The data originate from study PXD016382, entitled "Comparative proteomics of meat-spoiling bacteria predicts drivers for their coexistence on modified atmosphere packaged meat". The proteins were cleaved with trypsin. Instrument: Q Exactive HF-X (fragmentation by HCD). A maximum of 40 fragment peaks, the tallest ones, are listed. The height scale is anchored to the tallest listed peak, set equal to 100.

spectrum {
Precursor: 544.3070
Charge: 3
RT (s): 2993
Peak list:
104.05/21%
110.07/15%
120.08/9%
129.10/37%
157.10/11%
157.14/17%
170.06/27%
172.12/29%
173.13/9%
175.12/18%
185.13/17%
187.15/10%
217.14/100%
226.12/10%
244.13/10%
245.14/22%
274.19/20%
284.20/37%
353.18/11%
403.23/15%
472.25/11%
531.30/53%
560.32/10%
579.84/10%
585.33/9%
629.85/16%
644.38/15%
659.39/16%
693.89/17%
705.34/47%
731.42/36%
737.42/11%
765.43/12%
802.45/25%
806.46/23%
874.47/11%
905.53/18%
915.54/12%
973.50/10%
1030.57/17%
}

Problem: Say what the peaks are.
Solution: 175.12 is y1; 274.19 is y2; 403.23 is y3; 531.30 is y4; 644.38 is y5; 731.42 is y6; 802.45 is y7; 915.54 is y8; 1030.57 is y9; 579.84 is y10 2+; 693.89 is y12 2+; 245.14 is b2; 217.14 is a2; 157.14 is int(LA-CO); 185.13 is int(LA); 244.13 is int(DK); 472.25 is int(LDKD); 104.05 is immonium M

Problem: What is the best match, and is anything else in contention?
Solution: MILDKDLASIQEVR - high, 99%

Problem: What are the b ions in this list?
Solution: b2.

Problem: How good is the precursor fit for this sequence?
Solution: m/z (calc) = 544.2993; error = +14.2 ppm.

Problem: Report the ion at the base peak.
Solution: That peak, m/z 217.14, is a2: the first 2 residues (MI), charge 1+, minus CO.

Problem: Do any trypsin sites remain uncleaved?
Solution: No cut occurred after K5, so the count is 1.